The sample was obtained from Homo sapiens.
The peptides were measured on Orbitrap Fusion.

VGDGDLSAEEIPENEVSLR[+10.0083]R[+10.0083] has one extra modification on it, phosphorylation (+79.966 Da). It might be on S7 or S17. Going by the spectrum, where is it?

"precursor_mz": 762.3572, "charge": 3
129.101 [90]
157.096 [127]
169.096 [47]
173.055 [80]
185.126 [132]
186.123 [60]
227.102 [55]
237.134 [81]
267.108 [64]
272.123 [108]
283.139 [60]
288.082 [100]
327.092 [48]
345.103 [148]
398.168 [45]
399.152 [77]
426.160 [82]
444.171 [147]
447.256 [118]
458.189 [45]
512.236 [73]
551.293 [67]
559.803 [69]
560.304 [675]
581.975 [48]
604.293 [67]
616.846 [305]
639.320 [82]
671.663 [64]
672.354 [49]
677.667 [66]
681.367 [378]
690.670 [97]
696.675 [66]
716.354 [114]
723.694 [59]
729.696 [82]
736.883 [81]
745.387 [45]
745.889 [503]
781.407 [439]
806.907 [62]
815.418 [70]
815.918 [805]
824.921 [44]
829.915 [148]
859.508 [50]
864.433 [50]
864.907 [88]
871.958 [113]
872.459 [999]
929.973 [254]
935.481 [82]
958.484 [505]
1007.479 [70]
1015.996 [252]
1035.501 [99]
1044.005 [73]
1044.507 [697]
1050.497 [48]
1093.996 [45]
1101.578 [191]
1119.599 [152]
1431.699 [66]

The modification resides on S7; written in full, VGDGDLS[+79.9663]AEEIPENEVSLR[+10.0083]R[+10.0083]. y9++ at 560.304, y12++ at 745.889 and y13++ at 781.407 will fit S7 but will not fit S17.

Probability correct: 99%
Assigned peaks: a2 at 129.101; b2 at 157.096; int GD at 173.055; y1 at 185.126; int PE at 227.102; b3 at 272.123; int DGD at 288.082; int GDGD at 345.103; b5-H2O at 426.160; b5 at 444.171; y7++ at 447.256; y9-H2O++ at 551.293; y9++ at 560.304; y10++ at 616.846; y11++ at 681.367; p-H3PO4+++ at 729.696; y12-H2O++ at 736.883; y12++ at 745.889; y13++ at 781.407; y14-H3PO4++ at 815.918; y14++ at 864.907; y15-H3PO4++ at 872.459; y16-H3PO4++ at 929.973; y17-H3PO4++ at 958.484; y17++ at 1007.479; y18-H3PO4++ at 1015.996; y19-H3PO4++ at 1044.507; y9 at 1119.599